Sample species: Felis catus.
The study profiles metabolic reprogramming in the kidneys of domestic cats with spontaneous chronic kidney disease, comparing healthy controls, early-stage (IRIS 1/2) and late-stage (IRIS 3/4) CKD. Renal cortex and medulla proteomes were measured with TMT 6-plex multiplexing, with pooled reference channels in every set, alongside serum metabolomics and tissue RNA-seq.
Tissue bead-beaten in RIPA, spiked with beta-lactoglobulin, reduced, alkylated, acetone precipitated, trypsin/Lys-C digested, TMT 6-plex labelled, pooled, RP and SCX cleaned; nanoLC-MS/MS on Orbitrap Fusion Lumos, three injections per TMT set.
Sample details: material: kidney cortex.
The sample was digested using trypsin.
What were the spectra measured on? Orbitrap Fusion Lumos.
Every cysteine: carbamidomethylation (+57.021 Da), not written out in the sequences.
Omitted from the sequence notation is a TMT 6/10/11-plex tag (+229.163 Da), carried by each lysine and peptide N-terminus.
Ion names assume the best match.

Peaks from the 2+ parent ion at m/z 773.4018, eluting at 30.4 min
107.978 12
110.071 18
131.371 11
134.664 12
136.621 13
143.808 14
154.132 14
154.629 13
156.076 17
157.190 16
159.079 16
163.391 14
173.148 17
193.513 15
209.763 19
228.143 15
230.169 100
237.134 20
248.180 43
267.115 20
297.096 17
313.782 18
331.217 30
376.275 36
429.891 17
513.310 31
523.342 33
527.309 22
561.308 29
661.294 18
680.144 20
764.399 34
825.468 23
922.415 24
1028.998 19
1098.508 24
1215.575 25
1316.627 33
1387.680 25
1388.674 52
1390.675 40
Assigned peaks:
- whole tag, 230.169
- y1, 376.275
- parent-H2O²⁺, 764.399
- y2, 523.342
- b1, 331.217
- b3, 561.308
- y8, 1215.575
- b6, 922.415
- y5, 825.468
Peptide: TTECSNTFK [high, 99%]
Elemental formula: C60[13C]8H110N14[15N]2O22S
Calculated mass: 1544.7910 Da
Share of listed intensity explained: 34%
Backbone bonds with an ion: 6 of 8
Protein: WD40 repeat-containing protein SMU1 (SMU1, A0ABI7X9K9)
Protein positions: 407-415
Species: Felis catus
Precursor neutral mass: 1544.789 Da